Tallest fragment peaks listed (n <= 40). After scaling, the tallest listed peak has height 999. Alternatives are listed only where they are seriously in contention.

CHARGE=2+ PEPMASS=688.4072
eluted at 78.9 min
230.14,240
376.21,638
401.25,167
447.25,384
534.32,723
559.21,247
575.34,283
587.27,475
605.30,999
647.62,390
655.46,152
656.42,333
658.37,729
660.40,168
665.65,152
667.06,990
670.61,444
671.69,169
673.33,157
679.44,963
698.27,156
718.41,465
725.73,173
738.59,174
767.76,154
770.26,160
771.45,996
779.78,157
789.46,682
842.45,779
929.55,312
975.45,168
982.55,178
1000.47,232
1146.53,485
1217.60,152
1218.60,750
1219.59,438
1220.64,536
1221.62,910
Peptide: (tmt)-GGGWALASAK(tmt), 99%
Molecular formula: C57[13C]8H104N14[15N]2O16
Theoretical neutral mass: 1374.8025 Da
Precursor error: -1.9 ppm
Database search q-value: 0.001
Protein's organism: Homo sapiens
Measured neutral mass: 1374.800 Da
Specificity: one end was not made by the enzyme
Order not shown by the fragments: G1-G3
Fragment assignments: {"376.21": "y(1)", "401.25": "b(3)", "447.25": "y(2)", "534.32": "y(3)", "559.21": "a(4)", "587.27": "b(4)", "605.30": "y(4)", "658.37": "b(5)", "679.44": "parent-H2O²⁺", "718.41": "y(5)", "771.45": "b(6)", "789.46": "y(6)", "842.45": "b(7)", "929.55": "b(8)", "975.45": "y(7)", "982.55": "b(9)-H2O", "1000.47": "b(9)"}

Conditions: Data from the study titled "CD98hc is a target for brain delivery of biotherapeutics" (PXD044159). The sample was obtained from Homo sapiens. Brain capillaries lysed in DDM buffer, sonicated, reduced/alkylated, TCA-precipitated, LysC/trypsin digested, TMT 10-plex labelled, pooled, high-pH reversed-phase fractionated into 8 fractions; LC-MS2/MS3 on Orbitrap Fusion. The peptides result from digestion with trypsin. Fragment spectra were generated by CID and measured on Orbitrap Fusion. Expect fragment mass errors of up to 0.5 m/z.